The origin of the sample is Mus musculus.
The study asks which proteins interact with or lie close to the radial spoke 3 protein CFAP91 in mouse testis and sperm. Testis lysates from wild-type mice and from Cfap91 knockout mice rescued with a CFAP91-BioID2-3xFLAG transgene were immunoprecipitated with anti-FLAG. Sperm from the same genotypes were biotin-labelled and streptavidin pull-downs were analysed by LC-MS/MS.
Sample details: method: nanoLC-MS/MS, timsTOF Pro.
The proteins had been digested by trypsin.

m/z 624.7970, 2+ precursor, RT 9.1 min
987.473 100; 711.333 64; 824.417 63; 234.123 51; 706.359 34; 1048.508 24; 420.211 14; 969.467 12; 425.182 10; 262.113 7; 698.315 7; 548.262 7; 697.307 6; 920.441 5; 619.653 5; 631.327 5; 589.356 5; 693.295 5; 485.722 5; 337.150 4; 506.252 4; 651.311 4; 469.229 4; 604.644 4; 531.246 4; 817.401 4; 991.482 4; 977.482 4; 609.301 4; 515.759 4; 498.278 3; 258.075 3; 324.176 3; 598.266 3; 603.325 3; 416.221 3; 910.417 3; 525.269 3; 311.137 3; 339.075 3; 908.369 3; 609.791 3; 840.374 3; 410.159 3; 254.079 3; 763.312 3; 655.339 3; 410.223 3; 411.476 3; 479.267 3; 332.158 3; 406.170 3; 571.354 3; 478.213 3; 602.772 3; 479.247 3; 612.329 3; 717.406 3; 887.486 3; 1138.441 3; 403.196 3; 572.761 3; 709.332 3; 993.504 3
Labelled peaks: a2 = 234.123; b2 = 262.113; internal-FY = 311.137; y4 = 420.211; b3 = 425.182; y8-NH3++ = 485.722; y5-NH3 = 531.246; y5 = 548.262; y6 = 711.333; y7 = 824.417; y8-H2O = 969.467; y8 = 987.473
Possible peptides:
1. (cam)-GFYIYQEGSK: 65%
Neutral mass: 1247.579 Da